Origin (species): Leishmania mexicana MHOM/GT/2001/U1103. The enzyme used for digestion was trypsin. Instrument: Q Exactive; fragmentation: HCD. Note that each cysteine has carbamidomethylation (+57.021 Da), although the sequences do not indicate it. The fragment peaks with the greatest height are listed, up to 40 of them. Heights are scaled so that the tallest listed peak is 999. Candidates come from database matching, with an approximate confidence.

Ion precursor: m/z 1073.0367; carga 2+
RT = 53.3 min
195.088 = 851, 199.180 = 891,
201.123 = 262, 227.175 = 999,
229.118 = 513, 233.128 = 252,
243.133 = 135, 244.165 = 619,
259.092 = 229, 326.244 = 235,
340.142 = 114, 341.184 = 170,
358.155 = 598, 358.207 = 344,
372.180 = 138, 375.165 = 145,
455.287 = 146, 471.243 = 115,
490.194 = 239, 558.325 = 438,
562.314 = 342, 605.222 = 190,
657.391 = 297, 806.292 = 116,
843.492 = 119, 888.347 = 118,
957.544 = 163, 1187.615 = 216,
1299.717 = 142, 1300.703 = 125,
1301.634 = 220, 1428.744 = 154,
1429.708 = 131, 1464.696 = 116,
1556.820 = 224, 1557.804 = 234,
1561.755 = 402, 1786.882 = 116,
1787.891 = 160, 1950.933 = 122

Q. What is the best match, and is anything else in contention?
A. LIVEEPYNDDNSVVSLNPK
How sure: very strong
Next best: -

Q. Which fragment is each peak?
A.
  244.165 y2
  358.207 y3
  558.325 y5
  657.391 y6
  843.492 y8
  957.544 y9
  1301.634 y12
  1464.696 y13
  1561.755 y14
  227.175 b2
  326.244 b3
  455.287 b4
  341.184 y3-NH3
  199.180 a2
  201.123 int SL
  229.118 int VE
  259.092 int EE
  375.165 int PYN
  471.243 int IVEE
  490.194 int PYND
  605.222 int PYNDD

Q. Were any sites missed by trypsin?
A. It has none.

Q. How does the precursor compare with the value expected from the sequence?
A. The calculated m/z comes out at 1073.0391, for an error of -2.3 ppm.

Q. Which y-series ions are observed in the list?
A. y2, y3, y5, y6, y8, y9, y12, y13 and y14.

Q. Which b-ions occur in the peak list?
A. b2, b3 and b4.